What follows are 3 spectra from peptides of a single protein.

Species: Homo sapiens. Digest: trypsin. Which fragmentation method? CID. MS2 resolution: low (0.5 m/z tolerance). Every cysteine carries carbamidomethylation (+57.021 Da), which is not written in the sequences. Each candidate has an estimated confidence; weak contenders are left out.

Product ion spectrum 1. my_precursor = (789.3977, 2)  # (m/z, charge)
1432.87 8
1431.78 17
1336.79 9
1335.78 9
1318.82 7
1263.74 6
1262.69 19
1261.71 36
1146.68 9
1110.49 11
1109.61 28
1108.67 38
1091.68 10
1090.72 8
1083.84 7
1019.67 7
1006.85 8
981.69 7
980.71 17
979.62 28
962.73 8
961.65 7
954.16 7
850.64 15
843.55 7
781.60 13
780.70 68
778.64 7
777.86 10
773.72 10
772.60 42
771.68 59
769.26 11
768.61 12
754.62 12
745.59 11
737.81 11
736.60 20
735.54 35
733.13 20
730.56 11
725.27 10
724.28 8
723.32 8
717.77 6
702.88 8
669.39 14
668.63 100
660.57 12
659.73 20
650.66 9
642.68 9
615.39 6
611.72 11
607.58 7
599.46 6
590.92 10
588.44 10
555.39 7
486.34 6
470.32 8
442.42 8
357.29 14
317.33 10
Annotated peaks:
317.33,y3 +GLK
588.44,y5 +RD
735.54,y6 +F
850.64,y7 +D
979.62,y8 +E
1108.67,y9 +E
611.72,y10²⁺ +I
1335.78,y11 +N
668.63,y11²⁺
733.13,y12²⁺ +E
357.29,b3 +IEN
470.32,b4 +I
599.46,b5 +E
843.55,b7 +ED
1146.68,b9 +FR
1261.71,b10 +D
1431.78,b12 +GL
961.65,y8-H2O
1090.72,y9-H2O
1091.68,y9-NH3
442.42,a4
780.70,parent-H2O²⁺
736.60,y6 13C
980.71,y8 13C
1109.61,y9 13C
1262.69,b10 13C
1336.79,y11 13C
1432.87,b12 13C
Match: IENIEEDFRDGLK (confidence 0.99)

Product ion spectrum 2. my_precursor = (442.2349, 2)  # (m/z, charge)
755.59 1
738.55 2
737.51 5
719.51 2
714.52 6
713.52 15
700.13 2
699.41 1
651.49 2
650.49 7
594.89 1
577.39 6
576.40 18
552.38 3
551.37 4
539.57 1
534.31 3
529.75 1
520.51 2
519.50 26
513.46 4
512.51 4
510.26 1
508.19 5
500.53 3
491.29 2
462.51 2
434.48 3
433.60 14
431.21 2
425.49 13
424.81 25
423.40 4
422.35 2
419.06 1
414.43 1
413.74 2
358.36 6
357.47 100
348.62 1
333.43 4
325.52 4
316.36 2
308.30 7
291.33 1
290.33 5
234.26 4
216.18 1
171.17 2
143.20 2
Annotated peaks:
234.26,y2 +SK
333.43,y3 +V
576.40,y5 +NE
713.52,y6 +H
357.47,y6²⁺
308.30,b3 +GIH
551.37,b5 +NE
650.49,b6 +V
737.51,b7 +S
290.33,b3-H2O
534.31,b5-NH3
143.20,a2
433.60,parent-H2O²⁺
577.39,y5 13C
651.49,b6 13C
714.52,y6 13C
738.55,b7 13C
Match: GIHNEVSK (confidence 0.99)

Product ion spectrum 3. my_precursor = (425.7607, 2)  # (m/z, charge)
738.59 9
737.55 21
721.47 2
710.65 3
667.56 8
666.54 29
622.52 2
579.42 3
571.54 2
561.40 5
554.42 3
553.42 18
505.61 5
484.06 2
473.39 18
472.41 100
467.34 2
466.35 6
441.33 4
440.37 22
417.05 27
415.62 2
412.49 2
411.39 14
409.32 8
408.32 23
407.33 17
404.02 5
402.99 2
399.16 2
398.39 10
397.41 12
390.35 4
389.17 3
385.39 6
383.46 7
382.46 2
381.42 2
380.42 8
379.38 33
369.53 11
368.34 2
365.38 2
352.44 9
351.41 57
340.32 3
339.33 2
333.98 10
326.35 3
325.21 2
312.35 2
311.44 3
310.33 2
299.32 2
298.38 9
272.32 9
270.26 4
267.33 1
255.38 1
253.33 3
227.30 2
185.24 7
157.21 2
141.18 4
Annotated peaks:
270.26,y2 +HN
440.37,y4 +GI
553.42,y5 +L
666.54,y6 +I
333.98,y6²⁺
737.55,y7 +A
369.53,y7²⁺
185.24,b2 +LA
298.38,b3 +I
411.39,b4 +L
157.21,a2
417.05,parent-H2O²⁺
412.49,b4 13C
441.33,y4 13C
554.42,y5 13C
667.56,y6 13C
738.59,y7 13C
Match: LAILGIHN (confidence 0.99)

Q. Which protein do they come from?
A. Alpha-actinin-1 (ACTN1, P12814).

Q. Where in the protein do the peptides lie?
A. IENIEEDFRDGLK (52-64), LAILGIHN (566-573), GIHNEVSK (570-577).

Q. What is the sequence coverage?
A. 25 of 892 residues, which is 3%.